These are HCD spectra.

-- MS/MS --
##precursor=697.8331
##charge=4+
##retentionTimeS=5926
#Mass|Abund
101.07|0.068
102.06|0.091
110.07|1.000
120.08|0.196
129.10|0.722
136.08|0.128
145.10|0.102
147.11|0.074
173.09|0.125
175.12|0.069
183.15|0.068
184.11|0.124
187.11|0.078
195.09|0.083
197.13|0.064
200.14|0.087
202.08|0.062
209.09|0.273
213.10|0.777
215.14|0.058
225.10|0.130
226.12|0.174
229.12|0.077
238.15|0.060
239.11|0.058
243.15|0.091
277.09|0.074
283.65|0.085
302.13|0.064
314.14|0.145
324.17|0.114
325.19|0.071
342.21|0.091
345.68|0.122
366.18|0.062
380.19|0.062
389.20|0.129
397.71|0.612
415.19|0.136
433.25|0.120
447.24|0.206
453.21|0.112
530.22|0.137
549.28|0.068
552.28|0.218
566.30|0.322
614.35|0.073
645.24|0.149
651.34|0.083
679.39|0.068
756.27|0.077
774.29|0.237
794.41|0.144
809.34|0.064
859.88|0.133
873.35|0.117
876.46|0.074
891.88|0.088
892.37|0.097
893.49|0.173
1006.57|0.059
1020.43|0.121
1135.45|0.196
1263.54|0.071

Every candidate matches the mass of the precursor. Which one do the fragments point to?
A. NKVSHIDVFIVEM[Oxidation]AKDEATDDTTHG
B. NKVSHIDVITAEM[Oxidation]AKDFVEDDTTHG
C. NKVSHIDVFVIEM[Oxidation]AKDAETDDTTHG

B fits best. Matched b and y ions: 14 for A, 21 for B and 14 for C.

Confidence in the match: near certain, 99%
Peak assignments:
E immonium 102.06
H immonium 110.07
F immonium 120.08
int TA-CO 145.10
int TA 173.09
int VS 187.11
y2-H2O 195.09
int IT-H2O 197.13
int AK 200.14
y2 213.10
int IT 215.14
int SH 225.10
b2-NH3 226.12
int ID 229.12
int TH 239.11
b2 243.15
int EM[Oxidation] 277.09
b5(2+) 283.65
int TAE 302.13
y3 314.14
int VSH 324.17
b3-NH3 325.19
b3 342.21
int HID 366.18
b7-NH3(2+) 389.20
b7(2+) 397.71
y4 415.19
b8(2+) 447.24
int SHID 453.21
y5 530.22
b5-NH3 549.28
b5 566.30
y6 645.24
b6 679.39
y7-H2O 756.27
y7 774.29
b7 794.41
y16-CH4SO(2+) 859.88
y8 873.35
b8-NH3 876.46
y16(2+) 891.88
b8 893.49
b9 1006.57
y9 1020.43
y10 1135.45
y11 1263.54